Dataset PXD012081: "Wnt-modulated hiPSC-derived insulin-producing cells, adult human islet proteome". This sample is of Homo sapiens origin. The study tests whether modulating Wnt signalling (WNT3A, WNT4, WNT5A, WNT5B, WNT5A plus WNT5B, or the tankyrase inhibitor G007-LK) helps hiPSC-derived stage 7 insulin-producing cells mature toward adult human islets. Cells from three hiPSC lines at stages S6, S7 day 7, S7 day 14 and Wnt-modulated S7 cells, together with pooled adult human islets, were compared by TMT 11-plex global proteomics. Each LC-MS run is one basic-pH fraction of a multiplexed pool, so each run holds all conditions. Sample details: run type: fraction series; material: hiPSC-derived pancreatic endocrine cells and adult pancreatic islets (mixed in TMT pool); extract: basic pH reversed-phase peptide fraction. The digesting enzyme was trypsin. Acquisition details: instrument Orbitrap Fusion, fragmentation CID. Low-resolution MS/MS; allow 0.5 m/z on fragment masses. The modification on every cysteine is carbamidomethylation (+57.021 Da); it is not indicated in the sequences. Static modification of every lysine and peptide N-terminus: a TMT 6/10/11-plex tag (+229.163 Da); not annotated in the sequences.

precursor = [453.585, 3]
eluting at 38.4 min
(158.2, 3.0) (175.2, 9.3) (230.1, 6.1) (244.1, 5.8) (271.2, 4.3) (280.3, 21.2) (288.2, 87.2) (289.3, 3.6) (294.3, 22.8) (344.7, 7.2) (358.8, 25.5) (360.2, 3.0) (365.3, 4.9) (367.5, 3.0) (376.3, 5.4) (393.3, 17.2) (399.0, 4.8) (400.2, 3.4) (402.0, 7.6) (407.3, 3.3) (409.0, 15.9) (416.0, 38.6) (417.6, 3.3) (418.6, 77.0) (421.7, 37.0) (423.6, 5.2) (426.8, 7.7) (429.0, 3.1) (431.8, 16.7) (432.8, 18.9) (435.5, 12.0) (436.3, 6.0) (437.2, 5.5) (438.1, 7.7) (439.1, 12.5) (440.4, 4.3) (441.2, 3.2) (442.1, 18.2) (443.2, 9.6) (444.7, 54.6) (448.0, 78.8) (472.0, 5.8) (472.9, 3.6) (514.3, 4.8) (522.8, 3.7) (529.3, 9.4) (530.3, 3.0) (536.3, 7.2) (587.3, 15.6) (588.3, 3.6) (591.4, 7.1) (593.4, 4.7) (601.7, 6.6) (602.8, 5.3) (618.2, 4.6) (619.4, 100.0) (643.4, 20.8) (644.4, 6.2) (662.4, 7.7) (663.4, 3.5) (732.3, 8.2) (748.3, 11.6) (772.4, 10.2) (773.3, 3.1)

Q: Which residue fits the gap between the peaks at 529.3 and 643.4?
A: The gap is 114.1, which matches asparagine (N), residue mass 114.0.

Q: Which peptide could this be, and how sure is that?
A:
1. YGHENLQLR, almost certain, 99%

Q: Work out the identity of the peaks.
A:
175.2  y1 +R
288.2  y2 +L
529.3  y4 +LQ
643.4  y5 +N
772.4  y6 +E
393.3  b1 +Y
587.3  b3 +GH
294.3  b3(2+)
358.8  b4(2+) +E
416.0  b5(2+) +N
536.3  b7(2+) +LQ
365.3  a1
530.3  y4 M+1
588.3  b3 M+1
644.4  y5 M+1
773.3  y6 M+1

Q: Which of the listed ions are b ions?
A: b1, b3, b4, b5 and b7.

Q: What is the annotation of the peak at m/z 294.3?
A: The ion at m/z 294.3 is b3(2+), corresponding to the first 3 residues (YGH), charge 2+.

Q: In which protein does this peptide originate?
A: Zinc finger protein 254 (ZNF254, O75437), residues 115 to 123 (other genes whose proteins hold it: 2).

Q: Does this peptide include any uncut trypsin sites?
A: None were missed.